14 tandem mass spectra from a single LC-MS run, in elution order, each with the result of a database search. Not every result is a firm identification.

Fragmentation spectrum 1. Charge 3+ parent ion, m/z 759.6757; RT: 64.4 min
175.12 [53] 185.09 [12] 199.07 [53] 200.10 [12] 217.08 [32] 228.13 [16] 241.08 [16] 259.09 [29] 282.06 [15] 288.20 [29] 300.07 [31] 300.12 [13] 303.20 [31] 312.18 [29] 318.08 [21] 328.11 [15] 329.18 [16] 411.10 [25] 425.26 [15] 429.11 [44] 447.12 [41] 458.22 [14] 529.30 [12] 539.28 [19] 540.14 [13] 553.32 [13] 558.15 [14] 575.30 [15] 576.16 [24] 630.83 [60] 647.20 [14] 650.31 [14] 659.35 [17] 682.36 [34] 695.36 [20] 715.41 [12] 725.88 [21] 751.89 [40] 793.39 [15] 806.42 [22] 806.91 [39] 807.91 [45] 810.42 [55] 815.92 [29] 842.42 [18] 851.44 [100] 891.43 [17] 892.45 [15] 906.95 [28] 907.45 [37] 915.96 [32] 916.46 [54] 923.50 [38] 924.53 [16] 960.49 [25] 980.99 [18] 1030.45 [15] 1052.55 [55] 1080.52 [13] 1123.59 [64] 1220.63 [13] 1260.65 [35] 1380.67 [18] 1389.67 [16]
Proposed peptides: {"C[+39.9949]SSEEAQLEHAELQEQLHR": "70%"}
Peaks accounted for:
y(1): 175.12
internal SE-H2O: 199.07
internal AQ: 200.10
internal SE: 217.08
internal EE-H2O: 241.08
internal EE: 259.09
b(3)-H2O: 300.07
y(2): 312.18
b(3): 318.08
y(3): 425.26
b(4)-H2O: 429.11
b(4): 447.12
y(4): 553.32
b(5)-H2O: 558.15
b(5): 576.16
y(10)^2: 630.83
b(6): 647.20
y(5): 682.36
y(12)^2: 751.89
y(6)-NH3: 793.39
y(13)-H2O^2: 806.91
y(6): 810.42
y(13)^2: 815.92
y(14)^2: 851.44
y(15)-H2O^2: 906.95
y(15)-NH3^2: 907.45
y(15)^2: 915.96
y(15)^2 iso1: 916.46
y(7): 923.50
y(8): 1052.55
y(9): 1123.59
y(10): 1260.65
y(11): 1389.67

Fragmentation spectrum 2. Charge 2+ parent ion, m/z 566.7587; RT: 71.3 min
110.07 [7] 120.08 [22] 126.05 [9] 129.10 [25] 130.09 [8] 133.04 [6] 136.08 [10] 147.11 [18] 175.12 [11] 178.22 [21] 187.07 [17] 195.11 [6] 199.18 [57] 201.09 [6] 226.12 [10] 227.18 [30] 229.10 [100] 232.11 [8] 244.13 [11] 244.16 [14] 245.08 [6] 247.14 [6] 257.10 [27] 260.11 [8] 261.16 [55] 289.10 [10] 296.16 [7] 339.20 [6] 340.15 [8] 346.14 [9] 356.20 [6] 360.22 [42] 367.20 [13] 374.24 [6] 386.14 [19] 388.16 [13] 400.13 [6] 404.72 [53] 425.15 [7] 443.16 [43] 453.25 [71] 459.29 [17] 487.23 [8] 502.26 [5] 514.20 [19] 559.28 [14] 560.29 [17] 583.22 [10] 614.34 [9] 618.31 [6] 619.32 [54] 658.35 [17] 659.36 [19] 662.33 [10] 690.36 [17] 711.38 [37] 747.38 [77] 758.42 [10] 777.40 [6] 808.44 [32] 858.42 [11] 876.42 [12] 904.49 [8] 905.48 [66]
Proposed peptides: {"C[+39.9949]LEGAC[+57.0215]VVNK": "75%"}
Peaks accounted for:
y(1)-H2O: 129.10
y(1)-NH3: 130.09
immonium C(cam): 133.04
y(1): 147.11
internal EG: 187.07
a(2): 229.10
internal C[+57.0215]V-CO: 232.11
y(2)-NH3: 244.13
b(2): 257.10
internal C[+57.0215]V: 260.11
y(2): 261.16
internal GAC[+57.0215]: 289.10
y(3): 360.22
b(3): 386.14
internal GAC[+57.0215]V: 388.16
b(4)-H2O: 425.15
b(4): 443.16
y(4): 459.29
b(5): 514.20
y(5): 619.32
y(6): 690.36
y(7): 747.38
y(8)-H2O: 858.42
y(8): 876.42

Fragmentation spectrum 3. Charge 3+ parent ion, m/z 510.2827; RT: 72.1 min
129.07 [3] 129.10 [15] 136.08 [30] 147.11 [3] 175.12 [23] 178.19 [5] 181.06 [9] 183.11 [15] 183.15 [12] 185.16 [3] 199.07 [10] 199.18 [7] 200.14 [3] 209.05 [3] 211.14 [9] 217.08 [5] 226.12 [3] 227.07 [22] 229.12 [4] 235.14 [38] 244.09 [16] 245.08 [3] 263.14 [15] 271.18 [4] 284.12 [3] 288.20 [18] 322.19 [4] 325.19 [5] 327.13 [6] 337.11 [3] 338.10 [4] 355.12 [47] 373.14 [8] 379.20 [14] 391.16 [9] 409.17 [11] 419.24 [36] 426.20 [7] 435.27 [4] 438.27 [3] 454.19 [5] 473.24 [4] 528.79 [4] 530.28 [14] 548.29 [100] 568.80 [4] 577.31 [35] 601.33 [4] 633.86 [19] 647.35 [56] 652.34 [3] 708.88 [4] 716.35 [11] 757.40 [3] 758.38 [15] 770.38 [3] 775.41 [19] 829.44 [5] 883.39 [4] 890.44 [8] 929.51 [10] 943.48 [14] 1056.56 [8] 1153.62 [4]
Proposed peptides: {"YVLPLNIDKAD[-18.0106]TGK": "60%", "YVLPLNIDKADT[-18.0106]GK": "20%"}
Protein match: Retinoid isomerohydrolase (RPE65, Q16518)
Location: 368-381
Peaks accounted for under the best match:
y(1)-H2O: 129.10
immonium Y: 136.08
y(1): 147.11
a(2): 235.14
b(2): 263.14
internal PLN: 325.19
internal AD[-18.0106]TG: 327.13
internal LPLN: 438.27
y(5): 473.24
y(10)^2: 528.79
y(11)-NH3^2: 568.80
y(11)^2: 577.31
y(6): 601.33
y(12)^2: 633.86
y(7): 716.35
y(8): 829.44
y(9): 943.48
y(10): 1056.56
y(11): 1153.62

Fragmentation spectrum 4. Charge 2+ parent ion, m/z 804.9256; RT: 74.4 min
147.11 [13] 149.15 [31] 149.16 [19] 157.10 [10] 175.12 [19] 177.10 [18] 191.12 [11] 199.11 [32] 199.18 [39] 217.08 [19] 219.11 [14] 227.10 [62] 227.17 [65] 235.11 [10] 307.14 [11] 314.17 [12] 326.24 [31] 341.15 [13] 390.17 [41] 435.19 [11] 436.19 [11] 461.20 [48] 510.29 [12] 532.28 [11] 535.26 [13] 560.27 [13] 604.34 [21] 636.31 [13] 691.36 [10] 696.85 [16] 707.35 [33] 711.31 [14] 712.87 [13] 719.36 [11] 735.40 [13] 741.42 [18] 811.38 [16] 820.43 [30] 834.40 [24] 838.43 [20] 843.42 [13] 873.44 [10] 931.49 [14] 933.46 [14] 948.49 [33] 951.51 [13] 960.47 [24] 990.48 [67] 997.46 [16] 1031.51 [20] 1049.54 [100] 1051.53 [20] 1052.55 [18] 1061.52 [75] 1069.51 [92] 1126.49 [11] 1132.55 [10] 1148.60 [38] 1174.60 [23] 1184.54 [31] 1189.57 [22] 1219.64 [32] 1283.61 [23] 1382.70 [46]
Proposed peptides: {"LLVVDPETD[-18.0106]EQLQK": "25%", "LLVVDPET[-18.0106]DEQLQK": "10%"}
Peaks accounted for under the best match:
y(1): 147.11
a(2): 199.18
b(2): 227.17
internal VVD: 314.17
b(3): 326.24
y(9)^2: 535.26
y(7): 843.42
y(9): 1069.51
y(10): 1184.54
y(11): 1283.61

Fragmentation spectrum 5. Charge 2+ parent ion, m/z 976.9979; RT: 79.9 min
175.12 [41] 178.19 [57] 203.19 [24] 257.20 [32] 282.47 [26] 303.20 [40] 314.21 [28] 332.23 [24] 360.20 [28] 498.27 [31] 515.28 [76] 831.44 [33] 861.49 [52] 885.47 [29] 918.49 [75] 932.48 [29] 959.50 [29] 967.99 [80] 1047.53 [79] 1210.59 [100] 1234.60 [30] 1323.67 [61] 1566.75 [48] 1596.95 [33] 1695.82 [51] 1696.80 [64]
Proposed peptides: {"KKENELYESLMNIANR as its M+1 isotope": "99%"}
Mods: none
Bonds covered: 9 of 15
Protein match: Dual serine/threonine and tyrosine protein kinase (DSTYK, Q6XUX3)
Location: 396-411
Residues the ladder does not order: N4-E5, L10-I13, A14-N15
Peaks accounted for:
y(1): 175.12
b(2): 257.20
y(3): 360.20
y(7): 831.44
y(8): 918.49
parent-NH3^2: 967.99
y(9): 1047.53
y(10): 1210.59
y(11): 1323.67
y(13): 1566.75
y(14): 1695.82

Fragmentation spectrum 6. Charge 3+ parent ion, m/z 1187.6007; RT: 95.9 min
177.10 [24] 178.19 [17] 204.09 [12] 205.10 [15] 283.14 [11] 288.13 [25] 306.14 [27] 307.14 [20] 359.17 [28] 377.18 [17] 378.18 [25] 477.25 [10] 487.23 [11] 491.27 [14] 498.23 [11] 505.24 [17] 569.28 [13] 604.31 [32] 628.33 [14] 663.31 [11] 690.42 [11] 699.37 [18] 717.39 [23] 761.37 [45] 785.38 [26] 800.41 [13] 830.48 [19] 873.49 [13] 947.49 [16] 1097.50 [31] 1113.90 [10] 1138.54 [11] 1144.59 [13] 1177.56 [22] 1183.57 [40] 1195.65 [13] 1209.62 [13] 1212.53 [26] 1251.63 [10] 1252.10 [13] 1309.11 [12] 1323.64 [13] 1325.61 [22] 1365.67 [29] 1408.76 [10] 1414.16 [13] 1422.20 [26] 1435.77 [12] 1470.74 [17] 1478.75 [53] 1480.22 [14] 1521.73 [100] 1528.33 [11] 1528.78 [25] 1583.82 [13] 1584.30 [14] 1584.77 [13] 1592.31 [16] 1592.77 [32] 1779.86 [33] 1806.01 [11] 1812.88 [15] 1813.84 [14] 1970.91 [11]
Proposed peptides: {"AVMKTSVLLSWEIPENYNSAMPFKILYDDGK as its M+1 isotope": "45%"}
Peaks accounted for:
y(12)^2: 699.37
b(7): 717.39
b(8): 830.48
y(10): 1195.65
y(22)^2: 1309.11
y(23)^2: 1365.67
y(24)^2: 1422.20

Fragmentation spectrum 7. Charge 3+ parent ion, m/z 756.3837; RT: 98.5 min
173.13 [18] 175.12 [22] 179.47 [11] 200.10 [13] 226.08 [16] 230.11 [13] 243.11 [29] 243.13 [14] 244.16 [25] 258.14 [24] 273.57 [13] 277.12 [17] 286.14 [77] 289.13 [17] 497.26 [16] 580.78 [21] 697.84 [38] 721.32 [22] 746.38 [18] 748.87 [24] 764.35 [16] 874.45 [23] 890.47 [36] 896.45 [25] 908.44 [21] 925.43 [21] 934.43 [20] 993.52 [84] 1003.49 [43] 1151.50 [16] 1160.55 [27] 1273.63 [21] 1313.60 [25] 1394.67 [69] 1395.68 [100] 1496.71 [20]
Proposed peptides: {"VGTTRYTETSTVRVETSSHR": "35%"}
Peaks accounted for:
y(1): 175.12
b(3): 258.14
b(8): 908.44

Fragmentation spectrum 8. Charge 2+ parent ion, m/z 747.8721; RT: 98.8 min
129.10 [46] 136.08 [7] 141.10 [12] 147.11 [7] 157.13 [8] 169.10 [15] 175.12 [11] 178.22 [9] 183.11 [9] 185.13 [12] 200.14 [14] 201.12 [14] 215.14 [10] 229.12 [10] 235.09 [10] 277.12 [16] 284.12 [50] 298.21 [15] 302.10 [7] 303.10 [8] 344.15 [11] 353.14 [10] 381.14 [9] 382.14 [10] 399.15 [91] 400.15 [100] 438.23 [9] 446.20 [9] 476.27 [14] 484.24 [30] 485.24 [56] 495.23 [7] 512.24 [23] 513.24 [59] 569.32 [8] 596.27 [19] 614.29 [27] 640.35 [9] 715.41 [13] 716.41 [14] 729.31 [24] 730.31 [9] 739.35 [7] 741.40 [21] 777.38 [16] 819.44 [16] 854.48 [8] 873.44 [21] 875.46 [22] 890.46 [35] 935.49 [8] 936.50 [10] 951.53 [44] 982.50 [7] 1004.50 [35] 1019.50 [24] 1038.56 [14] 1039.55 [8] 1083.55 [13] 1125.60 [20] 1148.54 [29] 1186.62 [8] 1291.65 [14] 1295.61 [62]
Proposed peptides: {"AKFEELNMD[-18.0106]LFR": "80%"}
Peaks accounted for:
y(1): 175.12
b(2)-NH3: 183.11
b(2): 200.14
parent-NH3^2: 739.35
y(6): 777.38
y(8): 1019.50
y(9): 1148.54
y(10): 1295.61

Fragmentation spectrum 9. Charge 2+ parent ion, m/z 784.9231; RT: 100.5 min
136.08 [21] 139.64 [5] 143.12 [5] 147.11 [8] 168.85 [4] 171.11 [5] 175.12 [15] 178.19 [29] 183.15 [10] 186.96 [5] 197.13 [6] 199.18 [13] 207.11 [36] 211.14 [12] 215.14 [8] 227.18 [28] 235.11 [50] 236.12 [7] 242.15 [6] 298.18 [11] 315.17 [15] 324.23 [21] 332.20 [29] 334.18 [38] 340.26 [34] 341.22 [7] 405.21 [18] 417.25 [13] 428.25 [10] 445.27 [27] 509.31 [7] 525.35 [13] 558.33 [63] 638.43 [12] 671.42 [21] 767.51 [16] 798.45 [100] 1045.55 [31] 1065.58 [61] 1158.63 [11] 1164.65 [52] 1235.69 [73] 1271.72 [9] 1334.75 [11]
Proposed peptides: {"AYVAVD[-18.0106]GIPQGVLER": "85%"}
Mods: dehydration on D6
Bonds covered: 7 of 14
Protein match: Beta-galactosidase (GLB1, P16278)
Location: 443-457
Residues the ladder does not order: A1-Y2, D6-I8, P9-V12, L13-E14
Peaks accounted for:
immonium Y: 136.08
internal VA-CO: 143.12
internal VA: 171.11
y(1): 175.12
internal IP-CO: 183.15
a(2): 207.11
internal IP: 211.14
b(2): 235.11
b(3): 334.18
b(4): 405.21
y(3): 417.25
y(7): 798.45
y(10): 1065.58
y(11): 1164.65
y(12): 1235.69
y(13): 1334.75

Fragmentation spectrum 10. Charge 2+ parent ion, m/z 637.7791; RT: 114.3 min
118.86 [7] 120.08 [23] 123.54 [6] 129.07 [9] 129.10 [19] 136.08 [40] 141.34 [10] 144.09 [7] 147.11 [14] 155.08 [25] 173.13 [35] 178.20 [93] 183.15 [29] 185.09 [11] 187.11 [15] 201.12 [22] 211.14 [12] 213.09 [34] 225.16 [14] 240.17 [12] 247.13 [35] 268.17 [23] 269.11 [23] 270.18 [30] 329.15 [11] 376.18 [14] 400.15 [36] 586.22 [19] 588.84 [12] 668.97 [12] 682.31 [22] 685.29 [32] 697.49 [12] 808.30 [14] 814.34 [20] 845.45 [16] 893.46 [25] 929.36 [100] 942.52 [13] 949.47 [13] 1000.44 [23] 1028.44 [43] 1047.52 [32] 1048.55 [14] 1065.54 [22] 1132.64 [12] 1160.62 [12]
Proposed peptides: {"MHMWVEDVLD": "99%"}
Mods: none
Bonds covered: 7 of 9
Protein match: Prenylcysteine oxidase 1 (PCYOX1, Q9UHG3)
Location: 152-161
Residues the ladder does not order: M1-H2, L9-D10
Peaks accounted for:
y(2): 247.13
b(2): 269.11
b(3): 400.15
b(4): 586.22
b(5): 685.29
b(6): 814.34
b(7): 929.36
a(8): 1000.44
b(8): 1028.44

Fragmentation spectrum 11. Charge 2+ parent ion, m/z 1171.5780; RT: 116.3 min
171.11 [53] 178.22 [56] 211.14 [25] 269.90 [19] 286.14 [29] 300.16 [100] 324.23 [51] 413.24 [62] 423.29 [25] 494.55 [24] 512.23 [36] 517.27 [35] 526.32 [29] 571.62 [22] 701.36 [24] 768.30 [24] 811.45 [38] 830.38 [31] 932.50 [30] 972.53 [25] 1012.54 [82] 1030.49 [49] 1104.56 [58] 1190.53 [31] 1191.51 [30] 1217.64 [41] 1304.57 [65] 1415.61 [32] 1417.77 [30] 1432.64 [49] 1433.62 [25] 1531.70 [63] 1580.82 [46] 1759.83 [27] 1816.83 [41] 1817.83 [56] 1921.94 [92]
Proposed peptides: {"AVELLGDIVQNC[+57.0215]SLED[-18.0106]SQIEK": "60%", "AVELLGDIVQNC[+57.0215]SLEDS[-18.0106]QIEK": "15%", "AVELLGDIVQNC[+57.0215]SLEDSQIE[-18.0106]K": "10%"}
Protein match: Cytochrome b-c1 complex subunit 1, mitochondrial (UQCRC1, P31930)
Location: 143-163
Peaks accounted for under the best match:
b(2): 171.11
internal LGD: 286.14
b(3): 300.16
b(4): 413.24
b(5): 526.32
y(6): 701.36
b(8): 811.45
y(7): 830.38
y(9): 1030.49
y(10): 1190.53
y(11): 1304.57
y(12)-NH3: 1415.61
y(12): 1432.64
y(13): 1531.70
y(15): 1759.83
y(16): 1816.83
y(16) iso1: 1817.83

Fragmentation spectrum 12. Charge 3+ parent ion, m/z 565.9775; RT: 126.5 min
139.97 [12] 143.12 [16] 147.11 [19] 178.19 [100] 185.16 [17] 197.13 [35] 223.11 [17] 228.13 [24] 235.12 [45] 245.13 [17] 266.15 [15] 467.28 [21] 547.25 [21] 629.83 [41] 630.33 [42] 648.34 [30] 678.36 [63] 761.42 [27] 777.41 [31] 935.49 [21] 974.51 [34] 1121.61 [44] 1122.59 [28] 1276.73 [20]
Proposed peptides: {"GAVLPHFNVLFD[-18.0106]GLSK": "30%", "GAVLPHFNVLFDGLS[-18.0106]K": "10%"}
Peaks accounted for under the best match:
y(1): 147.11
b(3): 228.13
y(11)^2: 629.83
y(6)-H2O: 630.33
y(6): 648.34
y(12)^2: 678.36
y(7): 761.42
y(10): 1121.61

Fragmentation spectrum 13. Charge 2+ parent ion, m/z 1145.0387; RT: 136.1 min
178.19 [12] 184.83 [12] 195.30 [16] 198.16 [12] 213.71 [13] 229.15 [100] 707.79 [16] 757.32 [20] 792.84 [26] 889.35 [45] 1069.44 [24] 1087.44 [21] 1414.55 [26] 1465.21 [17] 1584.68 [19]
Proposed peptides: {"C[+57.0215]VEHAYEPTPDDVAISYLPL": "90%"}
Mods: carbamidomethylation on C1
Bonds covered: 6 of 19
Protein match: Long-chain-fatty-acid--CoA ligase 5 (ACSL5, Q9ULC5)
Location: 288-307
Residues the ladder does not order: C1-E7, P8-T9, P10-D12, I15-L18, P19-L20
Peaks accounted for:
y(2): 229.15
b(12)^2: 707.79
b(13)^2: 757.32
b(14)^2: 792.84
b(7): 889.35
b(9)-H2O: 1069.44
b(9): 1087.44
b(12): 1414.55
b(14): 1584.68

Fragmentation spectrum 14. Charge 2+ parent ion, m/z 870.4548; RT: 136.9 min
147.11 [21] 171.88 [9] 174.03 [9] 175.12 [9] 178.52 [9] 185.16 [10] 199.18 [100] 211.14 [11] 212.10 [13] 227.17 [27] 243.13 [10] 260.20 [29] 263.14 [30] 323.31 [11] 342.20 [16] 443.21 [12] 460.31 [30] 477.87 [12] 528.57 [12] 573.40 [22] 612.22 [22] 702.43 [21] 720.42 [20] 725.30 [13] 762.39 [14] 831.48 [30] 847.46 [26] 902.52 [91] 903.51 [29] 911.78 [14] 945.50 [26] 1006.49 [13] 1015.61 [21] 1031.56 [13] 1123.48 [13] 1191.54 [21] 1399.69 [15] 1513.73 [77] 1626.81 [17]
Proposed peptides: {"LLDDN[-17.0265]GNIAEELSILK": "35%", "LLDDNGN[-17.0265]IAEELSILK": "35%"}
Peaks accounted for under the best match:
y(1): 147.11
a(2): 199.18
b(2): 227.17
internal EL: 243.13
y(2): 260.20
b(3): 342.20
internal IAEE: 443.21
y(4): 460.31
y(5): 573.40
y(6): 702.43
y(7): 831.48
y(8): 902.52
y(9): 1015.61
y(14): 1513.73
y(15): 1626.81

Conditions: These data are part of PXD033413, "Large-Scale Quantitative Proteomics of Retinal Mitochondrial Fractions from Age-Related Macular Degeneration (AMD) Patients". The sample derives from Homo sapiens. The sample: material: retinal pigment epithelium, organelle-enriched fraction; clinical group: early AMD (Minnesota Grading System stage 2). The sample was digested using trypsin. Source instrument: Orbitrap Fusion Lumos.